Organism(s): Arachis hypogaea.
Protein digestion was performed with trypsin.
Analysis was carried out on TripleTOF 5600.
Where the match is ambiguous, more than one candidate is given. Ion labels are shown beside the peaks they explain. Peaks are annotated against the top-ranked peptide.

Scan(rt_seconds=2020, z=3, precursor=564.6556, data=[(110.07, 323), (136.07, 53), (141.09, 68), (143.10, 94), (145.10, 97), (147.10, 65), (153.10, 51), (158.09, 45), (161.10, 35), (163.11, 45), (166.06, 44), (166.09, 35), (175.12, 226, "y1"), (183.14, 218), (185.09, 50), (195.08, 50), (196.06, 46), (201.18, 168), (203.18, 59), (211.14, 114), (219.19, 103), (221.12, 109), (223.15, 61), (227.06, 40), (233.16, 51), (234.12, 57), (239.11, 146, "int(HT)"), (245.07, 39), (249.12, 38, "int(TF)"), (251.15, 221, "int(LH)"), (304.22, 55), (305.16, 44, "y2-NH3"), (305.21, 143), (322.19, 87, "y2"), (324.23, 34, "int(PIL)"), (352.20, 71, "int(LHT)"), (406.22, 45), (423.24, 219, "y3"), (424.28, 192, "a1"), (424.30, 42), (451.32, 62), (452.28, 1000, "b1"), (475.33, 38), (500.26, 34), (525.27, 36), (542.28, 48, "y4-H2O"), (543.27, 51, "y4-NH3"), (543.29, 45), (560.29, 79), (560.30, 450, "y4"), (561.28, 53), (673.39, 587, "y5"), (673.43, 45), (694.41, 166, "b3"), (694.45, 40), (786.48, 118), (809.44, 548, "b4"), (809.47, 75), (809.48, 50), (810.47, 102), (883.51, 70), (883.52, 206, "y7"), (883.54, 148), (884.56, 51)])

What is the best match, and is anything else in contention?
(+304.21)-FIEDPILHTFR
Chance of being right: 0.99

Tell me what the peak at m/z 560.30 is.
The signal at m/z 560.30 corresponds to y4, namely the last 4 residues (HTFR), charge 1+.